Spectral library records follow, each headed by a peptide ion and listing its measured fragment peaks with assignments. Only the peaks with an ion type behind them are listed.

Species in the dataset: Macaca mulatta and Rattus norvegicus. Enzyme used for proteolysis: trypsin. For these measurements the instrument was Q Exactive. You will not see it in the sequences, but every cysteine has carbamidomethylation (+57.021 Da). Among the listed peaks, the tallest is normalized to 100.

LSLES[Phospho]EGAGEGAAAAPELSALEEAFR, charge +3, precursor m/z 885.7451
187.070 3 internal-EG
199.106 11 internal-PE-CO
227.101 28 internal-PE
244.091 4 internal-GEG
296.196 2 b3-H2O
298.138 3 internal-APE
322.185 5 y2
340.185 11 internal-PEL
393.221 7 y3
409.207 5 y7-H2O²⁺
427.217 3 internal-PELS
443.250 3 b4
498.255 2 internal-PELSA
522.263 11 y4
622.317 2 y11-H2O²⁺
631.320 12 y11²⁺
651.305 13 y5
698.335 2 b7-H3PO4
764.388 21 y6
769.367 10 b8-H3PO4
826.385 4 b9-H3PO4
835.425 19 y7
867.343 3 b8
922.456 38 y8
955.429 6 b10-H3PO4
1012.452 8 b11-H3PO4
1035.543 24 y9
1053.403 3 b10
1083.487 10 b12-H3PO4
1092.416 3 b11-H2O
1110.427 15 b11
1154.525 7 b13-H3PO4
1163.444 2 b12-H2O
1164.590 10 y10
1181.463 6 b12
1225.564 6 b14-H3PO4
1243.625 4 y11-H2O
1252.498 2 b13
1261.635 100 y11
1296.599 7 b15-H3PO4
1332.670 13 y12
1394.575 2 b15
1403.711 7 y13
Confidence: 0.90
Also possible: LS[Phospho]LESEGAGEGAAAAPELSALEEAFR, 0.10

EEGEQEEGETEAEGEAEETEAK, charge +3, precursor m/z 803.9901
173.092 12 internal-EA-CO
187.071 58 internal-EG
201.087 34 internal-EA
218.149 23 y2
231.097 35 a2
240.097 6 internal-EQ-H2O
241.081 24 b2-H2O
258.108 22 internal-EQ
259.090 19 b2
298.103 21 b3-H2O
302.134 6 internal-TEA
316.113 17 b3
329.181 6 y3-H2O
330.128 10 internal-EAE
347.192 6 y3
369.140 11 internal-EQE-H2O
387.151 16 internal-EQE
427.143 24 b4-H2O
431.177 6 internal-ETEA
444.170 11 internal-EGEQ
448.239 34 y4
555.203 18 b5-H2O
573.214 13 b5
577.281 29 y5
684.243 20 b6-H2O
702.263 6 b6
706.323 34 y6
777.362 64 y7
813.286 10 b7-H2O
831.299 16 b7
906.404 20 y8
963.426 100 y9
1017.352 20 b9
1074.455 12 y10-H2O
1092.467 44 y10
1100.396 20 b10-H2O
1163.506 32 y11
Confidence: 0.99

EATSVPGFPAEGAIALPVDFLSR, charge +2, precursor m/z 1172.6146
201.085 4 b2
284.122 6 b3-H2O
298.138 16 internal-PAE
302.146 6 internal-PGF
371.154 23 b4-H2O
426.196 11 internal-PAEGA
470.225 20 b5-H2O
488.234 4 b5
522.302 29 y4
599.276 5 internal-PGFPAE
637.333 4 y5
833.447 67 y7
928.992 18 y18²⁺
946.530 18 y8
1017.558 35 y9
1130.643 14 y10
1201.687 10 y11
1258.712 26 y12
1387.748 5 y13
1555.844 92 y15
1759.937 4 y17
1760.932 5 y17 13C
1856.983 100 y18
Confidence: 0.99

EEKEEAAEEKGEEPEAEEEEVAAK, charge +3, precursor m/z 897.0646
218.149 18 y2
231.098 41 a2
241.081 23 b2-H2O
259.091 38 b2
289.185 36 y3
369.178 10 b3-H2O
388.255 20 y4
498.219 24 b4-H2O
516.227 9 b4
601.276 26 y11²⁺
698.298 9 b6-H2O
775.378 18 y7
891.397 21 precursor-NH3³⁺
904.424 20 y8
975.459 35 y9
1104.490 9 y10
1143.501 9 y21-NH3²⁺
1152.001 8 y21²⁺
1201.559 100 y11
1330.599 24 y12
1516.672 22 y14
Confidence: 0.99

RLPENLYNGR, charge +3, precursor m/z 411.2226
86.097 90 immonium L/I
87.056 17 immonium N
102.055 3 immonium E
112.087 9 immonium R-NH3
136.075 64 immonium Y
157.108 7 y1-H2O
158.092 7 y1-NH3
175.119 21 y1
184.126 6 b3²⁺
199.107 6 internal-PE-CO
215.113 7 y2-NH3
227.102 2 internal-PE
232.140 16 y2
242.197 10 a2
248.646 3 b4²⁺
270.192 53 b2
278.113 2 internal-YN
329.155 18 y3-NH3
341.143 4 internal-PEN
346.182 78 y3
391.195 7 internal-NLY
468.293 10 a4
492.217 7 y4-NH3
496.286 52 b4
509.245 100 y4
582.332 14 a5
592.316 5 b5-H2O
593.304 11 b5-NH3
610.328 93 b5
622.328 11 y5
695.416 12 a6
706.382 10 b6-NH3
723.412 15 b6
736.370 8 y6
Confidence: 0.99

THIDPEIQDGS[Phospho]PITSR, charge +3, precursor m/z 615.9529
175.118 18 y1
199.108 9 internal-PE-CO
227.101 15 internal-PE
239.113 40 b2
242.150 5 internal-IQ
244.092 11 internal-QD
262.150 10 y2
287.170 10 y5²⁺
321.680 4 y6-H3PO4²⁺
350.192 8 y7-H3PO4²⁺
352.197 23 b3
363.196 34 y3
366.175 5 internal-HID
463.225 13 internal-HIDP
467.223 54 b4
476.284 17 y4
564.277 11 b5
573.333 58 y5
642.357 4 y6-H3PO4
693.316 100 b6
699.377 42 y7-H3PO4
778.402 11 a7
797.359 11 y7
806.404 22 b7
814.404 60 y8-H3PO4
912.381 13 y8
942.464 15 y9-H3PO4
1023.417 10 y9-NH3
Confidence: 0.99